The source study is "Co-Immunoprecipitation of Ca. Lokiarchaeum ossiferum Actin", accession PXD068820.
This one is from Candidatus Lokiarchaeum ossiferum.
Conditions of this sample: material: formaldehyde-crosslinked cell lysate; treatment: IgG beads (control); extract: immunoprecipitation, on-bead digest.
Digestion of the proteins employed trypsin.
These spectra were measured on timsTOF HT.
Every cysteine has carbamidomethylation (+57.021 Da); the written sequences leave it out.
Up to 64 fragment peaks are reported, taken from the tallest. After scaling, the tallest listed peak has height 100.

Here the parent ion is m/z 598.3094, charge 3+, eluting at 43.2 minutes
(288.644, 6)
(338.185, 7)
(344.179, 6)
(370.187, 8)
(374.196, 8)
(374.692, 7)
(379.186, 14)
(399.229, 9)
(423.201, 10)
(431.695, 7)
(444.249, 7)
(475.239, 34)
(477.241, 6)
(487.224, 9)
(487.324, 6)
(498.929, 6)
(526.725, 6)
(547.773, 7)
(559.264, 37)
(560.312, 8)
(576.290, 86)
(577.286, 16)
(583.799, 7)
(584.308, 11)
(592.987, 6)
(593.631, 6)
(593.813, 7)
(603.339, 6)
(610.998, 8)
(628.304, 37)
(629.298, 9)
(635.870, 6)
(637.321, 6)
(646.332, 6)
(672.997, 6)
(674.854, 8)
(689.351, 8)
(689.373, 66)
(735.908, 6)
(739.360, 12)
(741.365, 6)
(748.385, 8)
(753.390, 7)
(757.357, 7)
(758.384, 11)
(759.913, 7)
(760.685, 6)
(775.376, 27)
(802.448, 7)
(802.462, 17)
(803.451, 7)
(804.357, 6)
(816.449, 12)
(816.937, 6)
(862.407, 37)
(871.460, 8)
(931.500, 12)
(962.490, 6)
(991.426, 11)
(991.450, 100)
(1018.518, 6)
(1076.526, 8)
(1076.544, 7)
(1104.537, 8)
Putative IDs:
1. LRENDFSEIITHYR (confidence 99%)
PTMs: none
Calculated mass: 1791.8904 Da
Share of listed intensity explained: 62%
Measured neutral mass: 1791.906 Da
Residues whose order the peaks leave open: L1-E3, N4-D5, Y13-R14
Fragment annotation: 991.450: b8 | 576.290: y4 | 689.373: y5 | 559.264: y4-NH3 | 628.304: b5 | 862.407: b7 | 475.239: y3 | 775.376: b6 | 802.462: y6 | 379.186: b6-H2O^2 | 931.500: y7 | 423.201: b7-NH3^2 | 399.229: b3 | 487.224: b8-H2O^2 | 1104.537: b9 | 1076.544: a9 | 338.185: y2 | 757.357: b6-H2O | 288.644: y4^2 | 1018.518: y8